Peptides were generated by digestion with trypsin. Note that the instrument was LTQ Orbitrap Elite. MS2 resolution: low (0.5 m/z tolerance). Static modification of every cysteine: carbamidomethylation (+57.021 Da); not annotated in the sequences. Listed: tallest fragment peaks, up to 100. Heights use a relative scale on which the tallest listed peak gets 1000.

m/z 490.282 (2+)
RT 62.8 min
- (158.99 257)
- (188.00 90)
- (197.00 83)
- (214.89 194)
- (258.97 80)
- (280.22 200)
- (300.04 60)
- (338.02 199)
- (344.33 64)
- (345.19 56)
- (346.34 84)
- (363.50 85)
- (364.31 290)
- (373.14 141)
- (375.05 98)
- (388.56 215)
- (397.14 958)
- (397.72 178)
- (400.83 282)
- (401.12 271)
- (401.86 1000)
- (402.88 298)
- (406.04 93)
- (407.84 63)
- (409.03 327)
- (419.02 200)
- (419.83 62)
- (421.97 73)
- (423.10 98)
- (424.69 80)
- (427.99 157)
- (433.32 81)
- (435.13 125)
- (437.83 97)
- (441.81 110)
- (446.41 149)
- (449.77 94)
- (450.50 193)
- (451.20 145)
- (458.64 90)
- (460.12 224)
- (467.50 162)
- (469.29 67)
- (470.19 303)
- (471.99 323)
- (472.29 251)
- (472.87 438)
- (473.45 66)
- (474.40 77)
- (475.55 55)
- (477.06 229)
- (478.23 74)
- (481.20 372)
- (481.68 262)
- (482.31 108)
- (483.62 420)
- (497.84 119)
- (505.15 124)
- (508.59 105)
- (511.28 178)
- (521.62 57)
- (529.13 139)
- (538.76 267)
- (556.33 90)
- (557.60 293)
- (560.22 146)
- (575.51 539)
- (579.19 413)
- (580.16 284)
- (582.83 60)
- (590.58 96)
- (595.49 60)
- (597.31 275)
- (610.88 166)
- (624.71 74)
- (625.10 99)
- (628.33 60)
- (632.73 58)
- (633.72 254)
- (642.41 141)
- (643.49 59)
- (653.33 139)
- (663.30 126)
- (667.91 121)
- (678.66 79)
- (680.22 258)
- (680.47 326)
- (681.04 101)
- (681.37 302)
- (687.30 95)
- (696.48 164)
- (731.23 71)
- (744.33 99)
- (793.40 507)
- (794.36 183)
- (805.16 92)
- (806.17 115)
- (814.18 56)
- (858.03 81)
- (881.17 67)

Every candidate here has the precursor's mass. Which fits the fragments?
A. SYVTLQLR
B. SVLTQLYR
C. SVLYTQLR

The answer is SVLTQLYR, option B. Per candidate, the matched b and y ions number 4 for A, 12 for B and 7 for C.

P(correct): 99%
Marked peaks: [(338.02, "y2 +YR"), (451.20, "y3 +L"), (579.19, "y4 +Q"), (680.22, "y5 +T"), (793.40, "y6 +L"), (397.14, "y6 2+"), (300.04, "b3 +SVL"), (401.12, "b4 +T"), (529.13, "b5 +Q"), (158.99, "a2"), (481.20, "prec-H2O 2+"), (794.36, "y6 iso1")]